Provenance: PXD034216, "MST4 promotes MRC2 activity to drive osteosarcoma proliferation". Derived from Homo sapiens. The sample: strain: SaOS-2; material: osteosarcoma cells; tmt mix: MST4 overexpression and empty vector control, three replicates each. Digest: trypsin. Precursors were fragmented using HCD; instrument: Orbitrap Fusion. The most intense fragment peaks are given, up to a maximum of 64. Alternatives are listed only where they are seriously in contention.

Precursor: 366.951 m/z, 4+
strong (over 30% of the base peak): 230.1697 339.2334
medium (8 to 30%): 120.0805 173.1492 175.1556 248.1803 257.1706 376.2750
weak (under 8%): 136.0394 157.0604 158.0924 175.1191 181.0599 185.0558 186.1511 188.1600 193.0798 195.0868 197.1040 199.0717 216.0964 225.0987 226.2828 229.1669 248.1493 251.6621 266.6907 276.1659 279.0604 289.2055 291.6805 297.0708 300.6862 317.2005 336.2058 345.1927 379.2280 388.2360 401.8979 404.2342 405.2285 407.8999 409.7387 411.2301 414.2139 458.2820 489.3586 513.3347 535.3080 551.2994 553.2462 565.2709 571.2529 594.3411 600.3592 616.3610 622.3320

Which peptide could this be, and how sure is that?
(+229.16)-NESSFASHK(+229.16), secure

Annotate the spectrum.
120.0805 immonium F, 230.1697 whole tag, 257.1706 y2++, 291.6805 y3-H2O++, 300.6862 y3++, 336.2058 y4++, 376.2750 y1+, 409.7387 y5++, 513.3347 y2+, 600.3592 y3+

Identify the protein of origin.
Regulator of microtubule dynamics protein 1 (RMDN1, Q96DB5), residues 157 to 165.

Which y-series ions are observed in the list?
y1, y2, y3, y4 and y5.